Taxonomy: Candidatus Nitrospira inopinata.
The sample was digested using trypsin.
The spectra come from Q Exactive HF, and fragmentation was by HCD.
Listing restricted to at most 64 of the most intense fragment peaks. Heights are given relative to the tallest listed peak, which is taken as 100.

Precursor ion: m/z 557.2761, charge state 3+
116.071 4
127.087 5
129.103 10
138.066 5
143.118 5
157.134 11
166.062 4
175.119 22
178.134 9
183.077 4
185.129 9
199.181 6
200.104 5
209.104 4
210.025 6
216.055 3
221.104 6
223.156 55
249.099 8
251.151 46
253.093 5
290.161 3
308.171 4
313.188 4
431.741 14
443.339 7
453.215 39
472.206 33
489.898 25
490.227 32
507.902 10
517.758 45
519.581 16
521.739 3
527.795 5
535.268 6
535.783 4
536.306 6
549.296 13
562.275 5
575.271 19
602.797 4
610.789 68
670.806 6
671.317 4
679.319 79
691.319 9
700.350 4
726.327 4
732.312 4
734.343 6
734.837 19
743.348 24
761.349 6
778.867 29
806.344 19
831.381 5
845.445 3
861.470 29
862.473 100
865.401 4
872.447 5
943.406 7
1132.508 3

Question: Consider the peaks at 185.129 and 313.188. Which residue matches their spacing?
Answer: For a gap of 128.059, the match is glutamine (Q), with residue mass 128.059.

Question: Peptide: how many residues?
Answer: The peptide is 14 residues long.

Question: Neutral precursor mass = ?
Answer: 1668.806 Da, obtained as 3 × (m/z − 1.00728).

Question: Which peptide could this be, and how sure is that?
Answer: IAQHADSVVREC[Carbamidomethyl]ER
Probability correct: 0.99

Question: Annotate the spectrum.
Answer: 157.134 [a2], 175.119 [y1], 185.129 [b2], 313.188 [b3], 453.215 [y11³⁺], 517.758 [y8²⁺], 519.581 [y13³⁺], 575.271 [y9²⁺], 610.789 [y10²⁺], 670.806 [y11-NH3²⁺], 679.319 [y11²⁺], 732.312 [y5-NH3], 734.343 [y12-H2O²⁺], 734.837 [y12-NH3²⁺], 743.348 [y12²⁺], 778.867 [y13²⁺], 831.381 [y6-NH3], 1132.508 [y9-NH3]